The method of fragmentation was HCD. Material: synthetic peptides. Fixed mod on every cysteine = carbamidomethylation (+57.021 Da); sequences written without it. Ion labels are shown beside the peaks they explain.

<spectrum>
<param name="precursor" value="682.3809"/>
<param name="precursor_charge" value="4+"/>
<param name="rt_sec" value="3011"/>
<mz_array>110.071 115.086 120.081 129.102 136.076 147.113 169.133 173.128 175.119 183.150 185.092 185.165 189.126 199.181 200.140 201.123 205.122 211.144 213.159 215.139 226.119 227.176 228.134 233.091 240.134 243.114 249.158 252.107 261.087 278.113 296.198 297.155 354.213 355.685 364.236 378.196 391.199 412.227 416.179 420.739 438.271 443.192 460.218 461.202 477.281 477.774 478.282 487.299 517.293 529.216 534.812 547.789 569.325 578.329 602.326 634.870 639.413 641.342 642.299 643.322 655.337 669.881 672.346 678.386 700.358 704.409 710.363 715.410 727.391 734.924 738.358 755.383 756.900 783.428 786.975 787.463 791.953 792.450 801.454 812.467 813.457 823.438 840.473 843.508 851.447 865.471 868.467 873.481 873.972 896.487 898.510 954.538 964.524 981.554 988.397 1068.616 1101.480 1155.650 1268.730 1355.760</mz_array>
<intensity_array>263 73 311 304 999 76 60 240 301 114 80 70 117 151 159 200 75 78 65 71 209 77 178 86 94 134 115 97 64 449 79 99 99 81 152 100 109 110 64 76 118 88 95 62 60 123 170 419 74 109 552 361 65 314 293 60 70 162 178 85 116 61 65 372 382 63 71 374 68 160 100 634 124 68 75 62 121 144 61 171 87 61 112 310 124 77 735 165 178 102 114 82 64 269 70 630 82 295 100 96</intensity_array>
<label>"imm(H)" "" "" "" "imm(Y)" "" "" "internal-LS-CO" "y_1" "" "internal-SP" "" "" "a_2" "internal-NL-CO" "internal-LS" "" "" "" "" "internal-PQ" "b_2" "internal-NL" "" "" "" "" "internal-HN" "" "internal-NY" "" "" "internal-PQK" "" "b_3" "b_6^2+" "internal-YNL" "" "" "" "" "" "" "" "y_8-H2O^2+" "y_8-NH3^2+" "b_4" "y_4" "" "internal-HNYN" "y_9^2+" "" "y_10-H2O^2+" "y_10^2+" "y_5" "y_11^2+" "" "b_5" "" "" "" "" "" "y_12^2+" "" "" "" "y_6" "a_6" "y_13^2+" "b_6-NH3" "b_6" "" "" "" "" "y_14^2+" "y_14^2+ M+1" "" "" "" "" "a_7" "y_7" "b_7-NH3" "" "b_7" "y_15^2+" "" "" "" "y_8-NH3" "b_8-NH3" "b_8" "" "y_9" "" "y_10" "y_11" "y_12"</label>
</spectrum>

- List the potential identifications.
  LIHNYNLIYNLSLSPQKIDQALR, probability 0.99

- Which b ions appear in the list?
  b2, b3, b4, b5, b6, b7 and b8.

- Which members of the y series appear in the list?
  y1, y4, y5, y6, y7, y9, y10, y11, y12, y13, y14 and y15.